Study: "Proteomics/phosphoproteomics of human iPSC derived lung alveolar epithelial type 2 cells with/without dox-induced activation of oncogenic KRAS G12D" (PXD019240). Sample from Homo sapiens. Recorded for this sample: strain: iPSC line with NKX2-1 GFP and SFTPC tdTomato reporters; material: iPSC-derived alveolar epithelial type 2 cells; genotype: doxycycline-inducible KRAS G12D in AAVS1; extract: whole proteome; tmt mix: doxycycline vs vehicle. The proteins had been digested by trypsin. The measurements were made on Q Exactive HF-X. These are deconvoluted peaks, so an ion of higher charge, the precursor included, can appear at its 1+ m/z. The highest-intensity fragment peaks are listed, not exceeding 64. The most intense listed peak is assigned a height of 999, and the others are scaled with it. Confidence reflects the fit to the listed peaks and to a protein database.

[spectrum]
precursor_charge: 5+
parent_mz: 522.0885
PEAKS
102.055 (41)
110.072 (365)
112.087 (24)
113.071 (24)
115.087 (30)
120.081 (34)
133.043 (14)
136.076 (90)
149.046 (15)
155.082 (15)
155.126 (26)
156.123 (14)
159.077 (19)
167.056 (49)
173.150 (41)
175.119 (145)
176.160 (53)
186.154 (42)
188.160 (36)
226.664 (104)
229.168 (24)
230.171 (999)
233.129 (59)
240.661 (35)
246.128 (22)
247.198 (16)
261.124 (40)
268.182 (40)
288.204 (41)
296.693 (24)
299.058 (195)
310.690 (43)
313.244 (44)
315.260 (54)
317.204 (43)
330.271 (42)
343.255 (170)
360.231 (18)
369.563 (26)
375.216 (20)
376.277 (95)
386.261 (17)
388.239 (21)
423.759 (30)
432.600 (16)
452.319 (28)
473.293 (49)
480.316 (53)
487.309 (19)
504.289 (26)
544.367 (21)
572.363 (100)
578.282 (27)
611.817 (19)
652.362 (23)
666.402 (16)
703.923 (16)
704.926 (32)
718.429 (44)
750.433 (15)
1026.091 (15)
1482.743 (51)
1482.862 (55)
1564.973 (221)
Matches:
1) (+229.16)-IHTGEK(+229.16)PYAC(+57.02)LEC(+57.02)GK(+229.16)R: good
PTMs: a TMT 6/10/11-plex tag on the N-terminus, a TMT 6/10/11-plex tag on K6, carbamidomethylation on C10, carbamidomethylation on C13 and a TMT 6/10/11-plex tag on K15
Mass error: -0.6 ppm
Matched intensity: 52%
Neutral mass: 2605.406 Da
Residues the ladder does not order: T3-K6, P7-Y8, A9-E12, C13-K15
Peak labels: E immonium 102.06 | H immonium 110.07 | R-NH3 immonium 112.09 | C(cam) immonium 133.04 | Y immonium 136.08 | y(1) 175.12 | cleaved tag 230.17 | b(2)(2+) 240.66 | b(4)-H2O(2+) 310.69 | a(1) 315.26 | b(1) 343.26 | y(4)(2+) 375.22 | a(2) 452.32 | b(2) 480.32 | y(8)(2+) 611.82 | precursor(4+) 652.36 | y(10) 1482.74